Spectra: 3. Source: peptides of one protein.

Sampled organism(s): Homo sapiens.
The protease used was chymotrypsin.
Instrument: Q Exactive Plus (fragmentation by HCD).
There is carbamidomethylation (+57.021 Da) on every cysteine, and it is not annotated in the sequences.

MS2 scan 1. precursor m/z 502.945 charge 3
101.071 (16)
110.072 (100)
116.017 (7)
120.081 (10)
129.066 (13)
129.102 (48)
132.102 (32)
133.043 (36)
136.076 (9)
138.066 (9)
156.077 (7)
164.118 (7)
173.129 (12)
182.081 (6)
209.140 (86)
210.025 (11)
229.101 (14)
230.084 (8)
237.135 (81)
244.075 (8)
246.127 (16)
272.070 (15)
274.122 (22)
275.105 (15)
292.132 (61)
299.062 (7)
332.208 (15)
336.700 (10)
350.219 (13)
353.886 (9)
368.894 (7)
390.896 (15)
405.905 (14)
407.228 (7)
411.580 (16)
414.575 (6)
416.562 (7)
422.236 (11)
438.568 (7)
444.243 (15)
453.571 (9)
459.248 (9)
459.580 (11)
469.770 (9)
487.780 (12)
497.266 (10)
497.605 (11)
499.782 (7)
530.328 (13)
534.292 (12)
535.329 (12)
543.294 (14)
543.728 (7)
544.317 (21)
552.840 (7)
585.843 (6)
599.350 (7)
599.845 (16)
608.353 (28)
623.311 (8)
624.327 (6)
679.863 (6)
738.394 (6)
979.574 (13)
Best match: HVIKGHSKSIQCL (very high)
Annotated peaks: 101.071 immonium Q, 110.072 immonium H, 132.102 y1+, 133.043 immonium C(cam), 209.140 a2+, 237.135 b2+, 274.122 y2-H2O+, 292.132 y2+, 332.208 b3-H2O+, 336.700 b6++, 350.219 b3+, 487.780 b9++, 497.266 parent-NH3+++, 497.605 parent-NH3+++ isotope, 544.317 b10++, 599.350 b11-H2O++, 608.353 b11++

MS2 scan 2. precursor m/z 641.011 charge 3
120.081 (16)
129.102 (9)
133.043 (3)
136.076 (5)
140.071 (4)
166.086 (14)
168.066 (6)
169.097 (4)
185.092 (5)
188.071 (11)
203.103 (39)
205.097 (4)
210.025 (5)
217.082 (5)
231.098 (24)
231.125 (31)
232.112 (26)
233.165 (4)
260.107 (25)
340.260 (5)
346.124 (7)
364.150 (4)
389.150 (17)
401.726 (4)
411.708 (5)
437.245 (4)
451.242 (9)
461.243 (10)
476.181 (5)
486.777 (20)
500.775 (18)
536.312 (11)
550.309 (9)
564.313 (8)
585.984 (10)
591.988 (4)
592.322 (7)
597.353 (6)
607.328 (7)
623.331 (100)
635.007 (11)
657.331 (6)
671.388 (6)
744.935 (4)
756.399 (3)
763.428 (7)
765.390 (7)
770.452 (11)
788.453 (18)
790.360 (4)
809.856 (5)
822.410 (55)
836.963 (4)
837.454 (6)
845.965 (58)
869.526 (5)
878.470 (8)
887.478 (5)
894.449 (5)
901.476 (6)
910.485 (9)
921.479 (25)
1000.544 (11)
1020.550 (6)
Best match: TEDSKRIAVVGEGREKF (very high)
Annotated peaks: 120.081 immonium F, 166.086 y1+, 203.103 a2+, 231.098 b2+, 346.124 b3+, 411.708 y7++, 451.242 b8++, 461.243 y8++, 500.775 b9++, 550.309 b10++, 564.313 y15+++, 607.328 y16+++, 635.007 parent-H2O+++, 744.935 y13++, 765.390 y6+, 788.453 y14++, 822.410 y7+, 836.963 y15-H2O++, 837.454 y15-NH3++, 845.965 y15++, 878.470 b16++, 901.476 b8+, 910.485 y16++, 921.479 y8+, 1000.544 b9+, 1020.550 y9+

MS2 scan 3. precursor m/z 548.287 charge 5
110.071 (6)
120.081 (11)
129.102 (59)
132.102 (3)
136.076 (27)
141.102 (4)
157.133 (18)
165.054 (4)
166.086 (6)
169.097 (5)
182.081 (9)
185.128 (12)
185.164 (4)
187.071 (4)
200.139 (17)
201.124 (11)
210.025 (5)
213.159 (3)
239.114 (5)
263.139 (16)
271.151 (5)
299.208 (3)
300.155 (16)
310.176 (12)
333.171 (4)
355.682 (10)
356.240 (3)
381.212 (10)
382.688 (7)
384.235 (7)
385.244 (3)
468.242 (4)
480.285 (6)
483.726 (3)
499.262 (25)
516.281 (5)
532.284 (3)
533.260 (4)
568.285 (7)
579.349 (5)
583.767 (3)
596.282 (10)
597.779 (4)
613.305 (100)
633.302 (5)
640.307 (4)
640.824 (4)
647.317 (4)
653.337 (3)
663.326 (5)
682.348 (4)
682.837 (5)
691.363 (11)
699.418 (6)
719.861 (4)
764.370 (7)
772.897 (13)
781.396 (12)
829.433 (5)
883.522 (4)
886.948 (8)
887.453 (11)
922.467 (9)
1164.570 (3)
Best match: RNIDNPALADIYTEHAHQVVVAKY (very high)
Annotated peaks: 110.071 immonium H, 136.076 immonium Y, 141.102 internal PA-CO, 157.133 internal AL-CO, 169.097 internal PA, 182.081 y1+, 185.128 internal AL, 187.071 internal AD, 200.139 internal AK, 271.151 b2+, 299.208 internal VAK, 300.155 internal LAD, 310.176 y2+, 355.682 b6++, 356.240 a3+, 381.212 y3+, 382.688 b7-NH3++, 384.235 b3+, 468.242 internal PALAD, 480.285 y4+, 499.262 b4+, 579.349 y5+, 596.282 b5-NH3+, 613.305 b5+, 691.363 y12++, 764.370 b7-NH3+, 772.897 y13++, 781.396 b7+, 829.433 y14++, 886.948 y15++, 887.453 y15++ isotope, 922.467 y16++

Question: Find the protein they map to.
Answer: WD repeat-containing protein 1 (WDR1, O75083).

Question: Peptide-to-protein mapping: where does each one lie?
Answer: RNIDNPALADIYTEHAHQVVVAKY (43-66), TEDSKRIAVVGEGREKF (111-127), HVIKGHSKSIQCL (314-326).

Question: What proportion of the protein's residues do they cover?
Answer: Residue count: 54 covered of 606 total (9%).